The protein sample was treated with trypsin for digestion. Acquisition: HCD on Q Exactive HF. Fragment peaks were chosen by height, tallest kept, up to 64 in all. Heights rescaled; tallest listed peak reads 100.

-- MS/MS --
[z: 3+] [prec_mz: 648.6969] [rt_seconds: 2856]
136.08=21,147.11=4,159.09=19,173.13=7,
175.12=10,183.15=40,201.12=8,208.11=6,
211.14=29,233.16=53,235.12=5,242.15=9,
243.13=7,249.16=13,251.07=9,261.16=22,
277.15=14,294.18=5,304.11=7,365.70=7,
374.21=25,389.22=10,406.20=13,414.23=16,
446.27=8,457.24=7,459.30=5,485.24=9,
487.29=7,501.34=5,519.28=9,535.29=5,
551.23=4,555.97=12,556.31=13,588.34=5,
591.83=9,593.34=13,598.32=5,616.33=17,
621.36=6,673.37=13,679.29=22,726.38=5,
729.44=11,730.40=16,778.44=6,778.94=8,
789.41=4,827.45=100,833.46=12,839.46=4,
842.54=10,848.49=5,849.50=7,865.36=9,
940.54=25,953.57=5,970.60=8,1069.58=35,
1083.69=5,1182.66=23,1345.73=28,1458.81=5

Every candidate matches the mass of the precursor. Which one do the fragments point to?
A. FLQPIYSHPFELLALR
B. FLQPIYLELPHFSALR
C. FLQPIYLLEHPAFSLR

B, that is, FLQPIYLELPHFSALR. Number of matched b and y ions: 9 for A, 18 for B and 14 for C.

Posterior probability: 0.99
Fragment ions: y1 175.12; y4 446.27; y5 593.34; y6 730.40; y6(2+) 365.70; y7 827.45; y7(2+) 414.23; y8 940.54; y9 1069.58; y9(2+) 535.29; y10 1182.66; y10(2+) 591.83; y11 1345.73; y11(2+) 673.37; y12 1458.81; y13(2+) 778.44; b2 261.16; b3 389.22; y14-18(2+) 833.46; a2 233.16; int. PI-28 183.15; int. PI 211.14; int. PH 235.12; int. LQ 242.15; int. LE 243.13; int. IY-28 249.16; int. IY 277.15; int. PIY 374.21; int. YLE 406.20; int. PIYL 487.29; int. IYLE 519.28; int. PIYLE 616.33; immonium Y 136.08; y13(2+) iso1 778.94